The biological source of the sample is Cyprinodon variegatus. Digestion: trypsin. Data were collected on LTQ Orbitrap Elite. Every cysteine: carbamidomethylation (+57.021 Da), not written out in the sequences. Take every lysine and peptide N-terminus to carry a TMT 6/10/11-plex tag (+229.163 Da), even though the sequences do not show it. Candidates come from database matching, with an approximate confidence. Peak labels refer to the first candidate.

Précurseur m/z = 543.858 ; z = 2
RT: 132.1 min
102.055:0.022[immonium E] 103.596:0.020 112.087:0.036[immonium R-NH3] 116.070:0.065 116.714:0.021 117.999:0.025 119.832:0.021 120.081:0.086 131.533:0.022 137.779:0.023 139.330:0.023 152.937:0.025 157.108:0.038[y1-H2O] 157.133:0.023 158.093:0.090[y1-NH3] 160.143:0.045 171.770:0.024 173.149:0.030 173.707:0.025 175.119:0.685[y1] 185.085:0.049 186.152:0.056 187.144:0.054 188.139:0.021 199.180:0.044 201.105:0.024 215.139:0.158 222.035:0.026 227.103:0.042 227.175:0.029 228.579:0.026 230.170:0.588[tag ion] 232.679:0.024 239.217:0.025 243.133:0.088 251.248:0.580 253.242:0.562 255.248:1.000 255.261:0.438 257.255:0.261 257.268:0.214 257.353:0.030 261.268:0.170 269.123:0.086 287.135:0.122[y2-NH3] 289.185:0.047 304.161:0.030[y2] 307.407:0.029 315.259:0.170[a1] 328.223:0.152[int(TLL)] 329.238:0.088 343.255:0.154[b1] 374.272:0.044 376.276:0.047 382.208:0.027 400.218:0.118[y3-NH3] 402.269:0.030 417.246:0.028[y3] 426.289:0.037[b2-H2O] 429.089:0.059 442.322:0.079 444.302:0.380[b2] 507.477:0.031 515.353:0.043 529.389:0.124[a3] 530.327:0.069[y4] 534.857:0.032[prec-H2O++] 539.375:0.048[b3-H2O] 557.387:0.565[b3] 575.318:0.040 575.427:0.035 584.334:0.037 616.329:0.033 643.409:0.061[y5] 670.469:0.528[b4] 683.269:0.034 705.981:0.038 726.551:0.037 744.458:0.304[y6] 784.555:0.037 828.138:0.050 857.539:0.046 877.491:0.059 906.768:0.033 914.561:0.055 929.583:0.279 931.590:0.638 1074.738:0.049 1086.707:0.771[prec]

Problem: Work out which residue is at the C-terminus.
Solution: Arginine, symbol R.

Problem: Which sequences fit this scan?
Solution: ITLLLER, 95%